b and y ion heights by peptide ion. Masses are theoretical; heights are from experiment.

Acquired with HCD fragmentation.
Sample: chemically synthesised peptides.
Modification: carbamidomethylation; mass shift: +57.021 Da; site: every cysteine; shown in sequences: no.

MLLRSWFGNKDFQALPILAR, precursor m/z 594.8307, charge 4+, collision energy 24
175.119=20 = y1
245.132=30 = b2
246.156=10 = y2
285.192=310 = y5^2+
341.734=10 = y6^2+
359.240=60 = y3
394.218=10 = b6^2+
467.752=10 = b7^2+
472.324=50 = y4
514.317=20 = b4
541.942=70 = b13^3+
565.621=80 = b14^3+
569.377=1000 = y5
682.461=20 = y6
711.397=100 = y18^3+
721.909=30 = y13^2+
748.379=20 = b12^2+
749.092=60 = y19^3+
753.498=20 = y7
787.428=70 = b6
795.444=20 = y14^2+
812.409=80 = b13^2+
847.927=410 = b14^2+
904.469=90 = b15^2+
934.497=60 = b7
991.518=10 = b8
1105.561=20 = b9

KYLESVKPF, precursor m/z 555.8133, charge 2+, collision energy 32
166.086=20 = y1
263.139=1000 = y2
292.166=70 = b2
391.234=140 = y3
405.250=60 = b3
473.274=70 = b8^2+
490.302=10 = y4
534.292=50 = b4
577.334=60 = y5
621.324=40 = b5
706.377=80 = y6
720.393=190 = b6
819.461=150 = y7
848.488=170 = b7
982.524=100 = y8

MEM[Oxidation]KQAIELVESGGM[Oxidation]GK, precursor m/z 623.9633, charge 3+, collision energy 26
147.113=20 = y1
204.134=40 = y2
261.090=50 = b2
332.643=10 = b5^2+
368.162=40 = b6^2+
390.681=80 = y8^2+
408.126=20 = b3
408.191=60 = y4
424.704=90 = b7^2+
447.223=50 = y9^2+
465.213=250 = y5
489.225=490 = b8^2+
545.767=520 = b9^2+
552.245=550 = y6
595.301=150 = b10^2+
659.823=50 = b11^2+
664.279=60 = b5
681.287=1000 = y7
703.339=30 = b12^2+
735.316=130 = b6
780.356=440 = y8
805.400=60 = y15^2+
848.400=110 = b7
869.921=30 = y16^2+
893.440=150 = y9
977.443=330 = b8
1022.482=120 = y10
1090.527=190 = b9
1189.596=20 = b10

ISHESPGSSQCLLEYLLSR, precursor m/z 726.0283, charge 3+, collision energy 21
175.119=117 = y1
262.151=662 = y2
326.195=13 = y5^2+
375.235=571 = y3
390.716=13 = y6^2+
398.185=39 = b8^2+
441.701=52 = b9^2+
447.258=130 = y7^2+
467.225=52 = b4
488.319=377 = y4
503.800=65 = y8^2+
505.731=234 = b10^2+
554.257=182 = b5
583.816=182 = y9^2+
585.746=649 = b11^2+
642.288=987 = b12^2+
647.845=104 = y10^2+
651.382=792 = y5
691.361=65 = y11^2+
698.830=792 = b13^2+
708.331=91 = b7
763.351=624 = b14^2+
780.425=1000 = y6
795.363=104 = b8
811.914=143 = y14^2+
844.883=364 = b15^2+
855.430=39 = y15^2+
882.395=78 = b9
893.509=844 = y7
901.425=351 = b16^2+
957.967=208 = b17^2+
1001.483=52 = b18^2+
1006.593=299 = y8
1010.454=104 = b10
1166.624=247 = y9
1170.484=78 = b11
1283.568=91 = b12
1294.682=13 = y10
1396.653=26 = b13